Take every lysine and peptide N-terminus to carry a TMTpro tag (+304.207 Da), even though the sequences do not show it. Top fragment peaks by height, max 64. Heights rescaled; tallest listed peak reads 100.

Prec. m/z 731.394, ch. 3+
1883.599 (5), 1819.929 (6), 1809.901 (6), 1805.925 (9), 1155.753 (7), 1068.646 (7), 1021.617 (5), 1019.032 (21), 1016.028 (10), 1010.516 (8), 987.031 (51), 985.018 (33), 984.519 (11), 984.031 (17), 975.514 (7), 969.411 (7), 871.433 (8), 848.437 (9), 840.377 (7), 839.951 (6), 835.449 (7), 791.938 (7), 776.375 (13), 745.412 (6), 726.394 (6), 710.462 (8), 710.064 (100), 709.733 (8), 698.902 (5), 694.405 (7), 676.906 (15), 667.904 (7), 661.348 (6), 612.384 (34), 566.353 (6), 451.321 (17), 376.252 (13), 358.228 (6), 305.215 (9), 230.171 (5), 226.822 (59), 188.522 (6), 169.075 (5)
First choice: AM[Oxidation]SDDEPKQDK, probability 0.99
Mods: oxidation on M2
Molecular formula: C74[13C]21H157N17[15N]6O32S
Theoretical neutral mass: 2191.1612 Da
Matched intensity: 44%
Backbone bonds with an ion: 8 of 10
Interpreted peaks:
710.064,parent-CH4SO+++
612.384,y5++
451.321,y1+
676.906,y6++
776.375,b5-CH4SO+
376.252,b1+
305.215,cleaved tag
871.433,b10++
969.411,b6+
791.938,y8++
840.377,b5+
835.449,y9++
694.405,y3+
667.904,y6-H2O++
566.353,y2+
661.348,b4-CH4SO+

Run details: Digestion was done with trypsin. Mass spectrometer used: Orbitrap Fusion Lumos.